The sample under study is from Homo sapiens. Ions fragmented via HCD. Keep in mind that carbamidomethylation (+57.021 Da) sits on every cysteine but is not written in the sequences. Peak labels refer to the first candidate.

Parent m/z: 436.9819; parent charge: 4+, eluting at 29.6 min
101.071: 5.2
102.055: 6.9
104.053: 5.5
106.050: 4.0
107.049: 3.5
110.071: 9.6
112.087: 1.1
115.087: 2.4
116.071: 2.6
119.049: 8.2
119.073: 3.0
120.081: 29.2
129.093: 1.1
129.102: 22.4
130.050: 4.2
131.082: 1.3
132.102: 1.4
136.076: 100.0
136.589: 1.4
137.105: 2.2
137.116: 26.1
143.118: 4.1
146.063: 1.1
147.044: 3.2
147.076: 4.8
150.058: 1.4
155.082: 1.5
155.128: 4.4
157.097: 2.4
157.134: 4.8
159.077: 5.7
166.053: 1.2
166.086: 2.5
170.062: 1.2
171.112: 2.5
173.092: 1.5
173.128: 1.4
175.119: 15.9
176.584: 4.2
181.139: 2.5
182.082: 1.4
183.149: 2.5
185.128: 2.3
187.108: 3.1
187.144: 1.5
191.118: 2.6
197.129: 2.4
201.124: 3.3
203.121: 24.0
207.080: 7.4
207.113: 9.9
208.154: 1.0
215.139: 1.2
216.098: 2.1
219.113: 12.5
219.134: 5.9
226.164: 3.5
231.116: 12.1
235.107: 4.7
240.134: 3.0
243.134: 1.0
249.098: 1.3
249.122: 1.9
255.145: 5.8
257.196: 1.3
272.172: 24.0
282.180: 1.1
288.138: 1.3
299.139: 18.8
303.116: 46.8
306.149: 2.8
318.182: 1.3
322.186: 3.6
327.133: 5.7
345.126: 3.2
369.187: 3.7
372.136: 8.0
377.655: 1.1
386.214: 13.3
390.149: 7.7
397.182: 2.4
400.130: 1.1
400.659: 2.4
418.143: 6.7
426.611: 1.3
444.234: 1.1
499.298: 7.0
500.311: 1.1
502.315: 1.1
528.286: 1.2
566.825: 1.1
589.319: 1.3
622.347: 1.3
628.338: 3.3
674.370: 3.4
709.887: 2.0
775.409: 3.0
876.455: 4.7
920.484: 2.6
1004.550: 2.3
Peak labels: {"y1+": 175.119, "y2+": 272.172, "y2++": 136.589, "y3+": 386.214, "y4+": 499.298, "y5+": 628.338, "y6+": 775.409, "y7+": 876.455, "y8+": 1004.550, "y9++": 566.825, "y11++": 674.370, "y12++": 709.887, "b2+": 327.133, "y2-NH3+": 255.145, "y3-NH3+": 369.187, "y10-NH3++": 622.347, "a2+": 299.139, "immonium Q": 101.071, "immonium E": 102.055, "immonium R-NH3": 112.087, "immonium F": 120.081, "immonium Y": 136.076}
Peptide candidates:
1) YYASQKKTFEINPR | confident, 99%
Modifications: none; Monoisotopic mass: 1743.8944 Da; Matched intensity: 42%; Cleavages seen: 11 of 13; Protein match: Endoplasmin (HSP90B1, P14625); Location: 677-690; Residues whose order the peaks leave open: S4-Q5